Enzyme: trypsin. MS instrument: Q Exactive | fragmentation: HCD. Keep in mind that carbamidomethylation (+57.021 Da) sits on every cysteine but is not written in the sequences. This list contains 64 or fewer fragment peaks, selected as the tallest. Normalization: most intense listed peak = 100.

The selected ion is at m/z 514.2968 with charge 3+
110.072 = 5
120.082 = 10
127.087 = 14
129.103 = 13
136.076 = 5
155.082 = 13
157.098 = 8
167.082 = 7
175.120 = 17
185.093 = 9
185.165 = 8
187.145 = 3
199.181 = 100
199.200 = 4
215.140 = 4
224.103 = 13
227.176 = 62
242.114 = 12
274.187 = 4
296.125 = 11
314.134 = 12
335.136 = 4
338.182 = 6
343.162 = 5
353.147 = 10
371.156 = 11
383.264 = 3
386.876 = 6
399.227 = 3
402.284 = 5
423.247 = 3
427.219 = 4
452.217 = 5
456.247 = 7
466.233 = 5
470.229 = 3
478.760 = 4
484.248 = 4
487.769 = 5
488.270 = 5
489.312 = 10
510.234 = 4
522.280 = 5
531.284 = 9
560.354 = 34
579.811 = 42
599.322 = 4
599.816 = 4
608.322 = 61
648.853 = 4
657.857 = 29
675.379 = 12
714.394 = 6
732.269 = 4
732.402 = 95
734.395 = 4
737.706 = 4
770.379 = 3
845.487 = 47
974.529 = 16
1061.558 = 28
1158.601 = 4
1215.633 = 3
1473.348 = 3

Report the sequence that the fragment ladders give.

Neutral precursor mass: 1539.869 Da, from m/z 514.2968 at charge 3+.

Series: y; read from: C-terminus; start: water plus a proton (19.018):
y1 175.120: +156.102 = R
y2 274.187: +99.067 = V
y3 402.284: +128.097 = K
y4 489.312: +87.028 = S
y5 560.354: +71.042 = A
y6 675.379: +115.025 = D
y7 732.402: +57.023 = G
y8 845.487: +113.085 = L/I
y9 974.529: +129.042 = E
y10 1061.558: +87.029 = S
y12 1215.633: +154.075 = a gap consistent with G + P
Step from the last y ion to MH+: 325.24 = an unresolved gap

b-ion ladder, read starting at the N-terminus, from a single proton (1.007):
b2 227.176: +226.169 = possibly L/I + L/I
b? 383.264: +156.088 = a gap consistent with R, or G + V

From b 227.176, y 1215.633 and the neutral mass: 99.07 = V
From b 383.264, y 1215.633 and the neutral mass: 57.01 = G
From b 383.264, y 1061.558 and the neutral mass: 97.06 = P

What the steps support is (226.169 Da)VGPSELGDASKVR; they leave the rest open. L = Leu or Ile.

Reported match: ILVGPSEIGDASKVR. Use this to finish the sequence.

The gap of 226.169 is IL, calculated 226.168.
The whole peptide comes to 1539.862 Da, against 1539.869 measured.

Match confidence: 99%
Peak identities:
175.120,y1
274.187,y2
402.284,y3
489.312,y4
560.354,y5
675.379,y6
732.402,y7
845.487,y8
423.247,y8++
974.529,y9
487.769,y9++
1061.558,y10
531.284,y10++
579.811,y11++
1215.633,y12
608.322,y12++
657.857,y13++
714.394,y14++
227.176,b2
383.264,b4
478.760,y9-H2O++
522.280,y10-H2O++
599.322,y12-H2O++
648.853,y13-H2O++
199.181,a2
127.087,int. GP-CO
129.103,int. VG-CO
155.082,int. GP
157.098,int. VG
167.082,int. PS-H2O
185.093,int. PS
224.103,int. GPS-H2O
242.114,int. GPS
296.125,int. PSE-H2O
314.134,int. PSE
371.156,int. GPSE
427.219,int. PSEI
488.270,y9++ M+1